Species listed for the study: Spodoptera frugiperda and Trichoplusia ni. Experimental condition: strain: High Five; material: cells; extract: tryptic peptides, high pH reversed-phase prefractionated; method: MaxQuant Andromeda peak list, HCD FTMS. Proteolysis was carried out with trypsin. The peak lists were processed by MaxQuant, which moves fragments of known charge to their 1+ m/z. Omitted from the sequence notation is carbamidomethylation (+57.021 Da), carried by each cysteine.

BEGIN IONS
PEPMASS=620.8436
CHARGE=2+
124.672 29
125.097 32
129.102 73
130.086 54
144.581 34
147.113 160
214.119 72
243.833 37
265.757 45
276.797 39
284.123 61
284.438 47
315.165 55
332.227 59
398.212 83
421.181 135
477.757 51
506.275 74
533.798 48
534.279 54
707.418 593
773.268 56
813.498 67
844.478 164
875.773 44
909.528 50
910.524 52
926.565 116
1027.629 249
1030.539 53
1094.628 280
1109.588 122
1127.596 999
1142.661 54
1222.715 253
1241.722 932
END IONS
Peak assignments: y1-H2O 129.102, y1-NH3 130.086, y1 147.113, int VGG 214.119, int PAD 284.123, y4 398.212, int PADH 421.181, y7 707.418, y8 844.478, y10 1030.539, y11-H2O 1109.588, y11 1127.596
Sequences that fit:
#1 IPADHPLVGGHK (confidence 99%)
Mods: none; Formula: C56H89N17O15; Matched intensity: 48%; Backbone bonds with an ion: 6 of 11; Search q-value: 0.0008; Observed mass: 1239.673 Da